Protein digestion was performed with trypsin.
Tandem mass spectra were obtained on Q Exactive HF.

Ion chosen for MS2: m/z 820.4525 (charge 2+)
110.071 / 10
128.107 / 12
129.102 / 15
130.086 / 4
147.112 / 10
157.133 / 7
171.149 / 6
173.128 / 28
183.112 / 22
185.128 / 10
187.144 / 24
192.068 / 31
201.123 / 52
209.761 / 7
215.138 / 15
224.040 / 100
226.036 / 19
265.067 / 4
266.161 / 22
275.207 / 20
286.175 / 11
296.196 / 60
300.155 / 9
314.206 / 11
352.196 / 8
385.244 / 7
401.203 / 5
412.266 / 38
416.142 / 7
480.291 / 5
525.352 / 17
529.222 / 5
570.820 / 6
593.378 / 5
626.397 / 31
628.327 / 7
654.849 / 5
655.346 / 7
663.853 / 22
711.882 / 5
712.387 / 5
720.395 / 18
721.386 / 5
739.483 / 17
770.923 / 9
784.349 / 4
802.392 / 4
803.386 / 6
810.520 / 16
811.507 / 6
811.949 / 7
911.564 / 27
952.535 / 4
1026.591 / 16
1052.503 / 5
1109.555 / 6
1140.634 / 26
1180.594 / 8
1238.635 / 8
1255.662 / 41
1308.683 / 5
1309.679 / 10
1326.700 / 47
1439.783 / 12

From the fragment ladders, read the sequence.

In neutral form, the 2+ precursor at m/z 820.4525 has a mass of 1638.890 Da.

y ladder from the C-terminus, baseline water + proton = 19.018:
y1 147.112: +128.094 = K
y2 275.207: +128.095 = K
y3 412.266: +137.059 = H
y4 525.352: +113.086 = L/I
y5 626.397: +101.045 = T
y6 739.483: +113.086 = L/I
y7 810.520: +71.037 = A
y8 911.564: +101.044 = T
y9 1026.591: +115.027 = D
y10 1140.634: +114.043 = N
y11 1255.662: +115.028 = D
y12 1326.700: +71.038 = A
y13 1439.783: +113.083 = L/I
Intact peptide (MH+) less the final y ion: 200.11 = perhaps L/I + S, or T + V (order unknown)

b series, N-terminal end first, starting from the mass of a proton (1.007):
b2 201.123: +200.116 = perhaps L/I + S, or T + V (order unknown)
b3 314.206: +113.083 = L/I
b4 385.244: +71.038 = A

These steps get as far as {200.116}LADNDTALTLHKK, leaving the gaps open. L = Leu or Ile.

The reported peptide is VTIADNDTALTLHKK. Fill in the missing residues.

200.116: VT, 200.116 by calculation
Peptide mass: 1638.894 Da (calculated).

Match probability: 99%
Assignments: Imm-H 110.07 | y1-H2O 129.10 | y1-NH3 130.09 | y1 147.11 | IA-CO internal 157.13 | a2 173.13 | b2-H2O 183.11 | IA internal 185.13 | TI-CO internal 187.14 | b2 201.12 | TI internal 215.14 | HK internal 266.16 | y2 275.21 | TIA internal 286.18 | b3-H2O 296.20 | IAD internal 300.16 | b3 314.21 | TLH internal 352.20 | b4 385.24 | TIAD internal 401.20 | y3 412.27 | ADND internal 416.14 | TLHK internal 480.29 | y4 525.35 | y10++ 570.82 | y5 626.40 | y12-H2O++ 654.85 | y12-NH3++ 655.35 | y12++ 663.85 | y13-NH3++ 711.88 | y13-NH3++ iso1 712.39 | y13++ 720.40 | y6 739.48 | y14++ 770.92 | y7 810.52 | y8 911.56 | y9 1026.59 | y10 1140.63 | y11-NH3 1238.64 | y11 1255.66 | y12-H2O 1308.68 | y12-NH3 1309.68 | y12 1326.70 | y13 1439.78